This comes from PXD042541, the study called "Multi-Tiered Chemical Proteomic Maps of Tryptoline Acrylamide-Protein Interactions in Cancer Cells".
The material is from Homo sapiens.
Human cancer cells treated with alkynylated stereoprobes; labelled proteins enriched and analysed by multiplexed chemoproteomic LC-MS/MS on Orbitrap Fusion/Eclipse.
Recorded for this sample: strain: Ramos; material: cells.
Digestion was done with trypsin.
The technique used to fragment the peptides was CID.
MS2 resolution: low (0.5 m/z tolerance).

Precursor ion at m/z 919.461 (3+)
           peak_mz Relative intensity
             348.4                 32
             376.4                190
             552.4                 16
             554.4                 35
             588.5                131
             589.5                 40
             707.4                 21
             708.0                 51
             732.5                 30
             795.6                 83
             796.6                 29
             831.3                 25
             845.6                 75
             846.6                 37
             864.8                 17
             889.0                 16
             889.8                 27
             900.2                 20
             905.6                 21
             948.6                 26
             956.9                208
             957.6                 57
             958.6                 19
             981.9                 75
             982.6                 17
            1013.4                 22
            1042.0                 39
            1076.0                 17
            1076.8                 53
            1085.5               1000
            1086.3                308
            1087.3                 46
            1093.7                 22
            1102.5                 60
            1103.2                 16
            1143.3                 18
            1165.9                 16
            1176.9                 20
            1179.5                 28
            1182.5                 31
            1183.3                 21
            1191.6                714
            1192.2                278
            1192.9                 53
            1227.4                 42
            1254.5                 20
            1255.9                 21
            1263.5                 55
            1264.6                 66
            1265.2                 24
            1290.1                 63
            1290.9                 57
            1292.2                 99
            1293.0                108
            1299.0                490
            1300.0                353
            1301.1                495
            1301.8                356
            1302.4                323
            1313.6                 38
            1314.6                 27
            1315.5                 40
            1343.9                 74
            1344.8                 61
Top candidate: [+304.2071]-APDSGLPSGGGGRPGC[+57.0215]AYPGSPGPGAR
ID confidence: 0.99
Also possible: none found
Bond coverage: 7 of 26
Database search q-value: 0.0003
Observed mass: 2755.361 Da
Peak identities: 348.4 = a1, 376.4 = b1, 554.4 = y6, 588.5 = b3, 589.5 = b3 iso1, 732.5 = b5, 795.6 = y9, 796.6 = y9 iso1, 845.6 = b6, 846.6 = b6 iso1, 956.9 = y21^2, 1085.5 = y24^2, 1343.9 = y14, 1344.8 = y14 iso1